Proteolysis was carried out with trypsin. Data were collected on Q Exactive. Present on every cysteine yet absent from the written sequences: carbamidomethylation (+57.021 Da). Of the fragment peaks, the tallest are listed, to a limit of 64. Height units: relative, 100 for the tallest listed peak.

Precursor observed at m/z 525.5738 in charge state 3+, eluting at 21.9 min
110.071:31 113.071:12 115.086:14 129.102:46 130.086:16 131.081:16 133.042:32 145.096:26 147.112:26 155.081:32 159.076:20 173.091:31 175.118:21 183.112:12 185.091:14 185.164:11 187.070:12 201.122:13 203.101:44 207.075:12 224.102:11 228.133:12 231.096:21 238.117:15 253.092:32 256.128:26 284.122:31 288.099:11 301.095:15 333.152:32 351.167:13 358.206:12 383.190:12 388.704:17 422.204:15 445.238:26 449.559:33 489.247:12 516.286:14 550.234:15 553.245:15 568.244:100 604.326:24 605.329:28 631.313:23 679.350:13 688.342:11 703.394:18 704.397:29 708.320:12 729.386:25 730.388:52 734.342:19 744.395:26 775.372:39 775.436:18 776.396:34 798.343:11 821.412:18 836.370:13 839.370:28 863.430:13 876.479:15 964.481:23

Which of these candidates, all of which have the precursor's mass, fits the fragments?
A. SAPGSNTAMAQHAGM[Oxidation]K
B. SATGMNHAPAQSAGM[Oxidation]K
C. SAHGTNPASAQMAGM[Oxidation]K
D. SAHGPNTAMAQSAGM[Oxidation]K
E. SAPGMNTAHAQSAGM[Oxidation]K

C fits best. For the b and y ions, the match counts are 5 for A, 4 for B, 8 for C, 6 for D and 5 for E.

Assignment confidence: 98%
What each peak is:
110.071 Imm-H
129.102 y1-H2O
130.086 y1-NH3
131.081 a2
147.112 y1
159.076 b2
238.117 internal PAS-H2O
256.128 internal PAS
333.152 b7++
351.167 y3
358.206 y4-CH4SO
422.204 y4
489.247 y5-CH4SO
550.234 b6-H2O
553.245 y5
568.244 b6
688.342 y7-CH4SO
775.372 y8-CH4SO
839.370 y8